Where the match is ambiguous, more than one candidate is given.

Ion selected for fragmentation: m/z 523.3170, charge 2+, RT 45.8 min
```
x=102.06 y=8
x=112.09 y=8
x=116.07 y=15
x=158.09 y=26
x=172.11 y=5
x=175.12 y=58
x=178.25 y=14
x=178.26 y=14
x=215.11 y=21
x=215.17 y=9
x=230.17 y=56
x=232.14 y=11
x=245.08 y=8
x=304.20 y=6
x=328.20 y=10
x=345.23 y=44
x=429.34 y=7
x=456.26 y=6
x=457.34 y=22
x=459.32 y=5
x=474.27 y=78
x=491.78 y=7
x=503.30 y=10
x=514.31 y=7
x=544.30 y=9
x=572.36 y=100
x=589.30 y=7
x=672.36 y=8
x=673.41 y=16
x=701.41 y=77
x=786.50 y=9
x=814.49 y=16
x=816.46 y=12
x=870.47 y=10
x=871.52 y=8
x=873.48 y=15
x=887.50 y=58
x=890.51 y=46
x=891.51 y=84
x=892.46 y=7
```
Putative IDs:
#1 [TMT6plex]-KVDELGR, 40%
#2 K[TMT6plex]VDELGR, 35%
Same sequence; the site is what is uncertain.
Labelled peaks (top candidate):
* 175.12 = y1
* 232.14 = y2
* 345.23 = y3
* 474.27 = y4
* 589.30 = y5
* 457.34 = b2
* 572.36 = b3
* 701.41 = b4
* 814.49 = b5
* 871.52 = b6
* 158.09 = y1-17
* 215.11 = y2-17
* 328.20 = y3-17
* 456.26 = y4-18
* 429.34 = a2
* 673.41 = a4
* 786.50 = a5
* 514.31 = prec-18^2
* 245.08 = internal DE
* 102.06 = imm. E
* 112.09 = imm. R-17
* 230.17 = intact tag

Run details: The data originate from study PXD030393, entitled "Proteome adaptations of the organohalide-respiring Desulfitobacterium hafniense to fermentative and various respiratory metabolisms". Sample origin: Desulfitobacterium hafniense DCB-2. Sample details: strain: DCB-2; material: cells; extract: OFF-Gel peptide fraction; fraction: 06. Peptides were produced with trypsin as the protease. Instrument: Orbitrap Fusion Lumos (fragmentation by HCD).